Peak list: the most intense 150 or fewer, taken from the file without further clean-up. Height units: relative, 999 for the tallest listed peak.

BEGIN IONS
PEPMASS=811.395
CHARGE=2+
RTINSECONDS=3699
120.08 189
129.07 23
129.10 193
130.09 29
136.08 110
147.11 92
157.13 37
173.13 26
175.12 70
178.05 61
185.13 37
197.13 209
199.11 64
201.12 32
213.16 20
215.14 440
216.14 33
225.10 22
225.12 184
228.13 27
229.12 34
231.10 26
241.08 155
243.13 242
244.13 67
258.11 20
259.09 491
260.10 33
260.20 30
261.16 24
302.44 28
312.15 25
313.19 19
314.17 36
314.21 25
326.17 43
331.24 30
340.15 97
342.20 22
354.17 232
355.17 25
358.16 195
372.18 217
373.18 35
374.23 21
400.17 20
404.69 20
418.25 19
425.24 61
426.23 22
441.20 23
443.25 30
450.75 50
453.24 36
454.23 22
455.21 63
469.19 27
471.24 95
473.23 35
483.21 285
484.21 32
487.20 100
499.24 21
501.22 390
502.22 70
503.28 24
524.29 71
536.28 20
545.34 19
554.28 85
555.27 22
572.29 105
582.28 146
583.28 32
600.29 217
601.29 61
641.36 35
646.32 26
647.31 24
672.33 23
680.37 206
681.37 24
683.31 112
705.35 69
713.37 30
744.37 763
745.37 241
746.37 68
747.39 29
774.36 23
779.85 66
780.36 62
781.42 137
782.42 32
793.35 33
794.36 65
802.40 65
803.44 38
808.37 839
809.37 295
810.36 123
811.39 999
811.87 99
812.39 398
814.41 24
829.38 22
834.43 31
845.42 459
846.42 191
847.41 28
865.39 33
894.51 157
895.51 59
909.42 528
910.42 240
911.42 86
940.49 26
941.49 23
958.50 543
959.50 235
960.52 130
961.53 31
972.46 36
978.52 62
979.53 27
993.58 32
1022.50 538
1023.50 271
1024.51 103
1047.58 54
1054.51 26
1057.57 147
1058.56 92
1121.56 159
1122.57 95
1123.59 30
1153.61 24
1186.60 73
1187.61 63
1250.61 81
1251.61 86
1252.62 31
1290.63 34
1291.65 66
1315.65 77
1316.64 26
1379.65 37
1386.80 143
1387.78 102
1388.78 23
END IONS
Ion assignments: y1 175.12 | y4 582.28 | y6 808.37 | y6++ 404.69 | y7 909.42 | y7++ 455.21 | y8 1022.50 | y10 1250.61 | y11 1379.65 | b2 243.13 | b3 372.18 | b4 501.22 | b5 600.29 | b6 713.37 | b7 814.41 | y6-CH4SO 744.37 | y7-CH4SO 845.42 | y8-CH4SO 958.50 | y9-CH4SO 1057.57 | y11-CH4SO 1315.65 | b2-H2O 225.12 | b3-H2O 354.17 | b4-H2O 483.21 | a2 215.14 | a4 473.23 | a5 572.29 | precursor++ 811.39 | internal VLT 314.21 | internal EEV-H2O 340.15 | internal EVL 342.20 | internal EEV 358.16 | internal EVLT 443.25 | internal IEEV 471.24 | a2 isotope 216.14 | b3-H2O isotope 355.17 | b3 isotope 373.18 | b4-H2O isotope 484.21 | b4 isotope 502.22 | y4 isotope 583.28 | b5 isotope 601.29 | y6-CH4SO isotope 745.37 | y6 isotope 809.37 | y7-CH4SO isotope 846.42 | y7 isotope 910.42 | y7 2nd isotope 911.42 | y8-CH4SO isotope 959.50 | y8 isotope 1023.50 | y8 2nd isotope 1024.51 | y10 isotope 1251.61 | y10 2nd isotope 1252.62
Sequence: EIEEVLTPEM[Oxidation]LM[Oxidation]R, high, 98%
Molecular formula: C68H116N16O25S2 | Explained intensity: 62% | Bond coverage: 8 of 12 | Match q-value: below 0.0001 | From protein: Kallistatin (SERPINA4, P29622) | Measured neutral mass: 1620.775 Da

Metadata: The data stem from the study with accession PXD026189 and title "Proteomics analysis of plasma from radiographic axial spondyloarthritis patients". Sample organism: Homo sapiens. Sample details: material: depleted plasma; treatment: adalimumab; clinical group: axial spondyloarthritis, non-responder. Digestion was done with trypsin. Run on Q Exactive HF.